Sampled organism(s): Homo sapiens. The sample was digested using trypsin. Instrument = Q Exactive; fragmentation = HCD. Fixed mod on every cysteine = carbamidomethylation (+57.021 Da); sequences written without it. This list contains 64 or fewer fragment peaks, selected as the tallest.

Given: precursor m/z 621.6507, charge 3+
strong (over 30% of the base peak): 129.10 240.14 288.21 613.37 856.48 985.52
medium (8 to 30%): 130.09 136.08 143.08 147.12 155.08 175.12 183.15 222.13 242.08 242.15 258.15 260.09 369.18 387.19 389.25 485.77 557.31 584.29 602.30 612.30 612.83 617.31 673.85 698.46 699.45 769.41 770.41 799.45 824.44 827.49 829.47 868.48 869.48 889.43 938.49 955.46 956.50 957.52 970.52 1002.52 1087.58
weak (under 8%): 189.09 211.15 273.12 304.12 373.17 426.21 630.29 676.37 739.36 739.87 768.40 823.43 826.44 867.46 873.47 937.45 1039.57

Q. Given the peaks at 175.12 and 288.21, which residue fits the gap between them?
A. The distance between the peaks is 113.09, which fits the residue mass of leucine or isoleucine (L/I), 113.08.

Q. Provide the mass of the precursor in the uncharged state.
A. 1861.930 Da. Working: subtract the proton mass 1.00728 from the m/z, then multiply by 3.

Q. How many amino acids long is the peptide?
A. It has 17 residues.

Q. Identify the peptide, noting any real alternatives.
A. TGNLMISEGHFASETIR
ID confidence: 99%

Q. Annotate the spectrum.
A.
175.12	y1
273.12	b3
288.21	y2
369.18	b4-NH3
617.31	y11^2+
673.85	y12^2+
676.37	y6
739.36	y13^2+
739.87	y13^2+ M+1
823.43	y7

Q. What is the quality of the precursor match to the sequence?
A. Theory gives m/z 621.6404; the error is then +16.6 ppm.

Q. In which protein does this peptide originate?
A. Spectrin alpha chain, non-erythrocytic 1 (SPTAN1, Q13813), residues 105 to 121.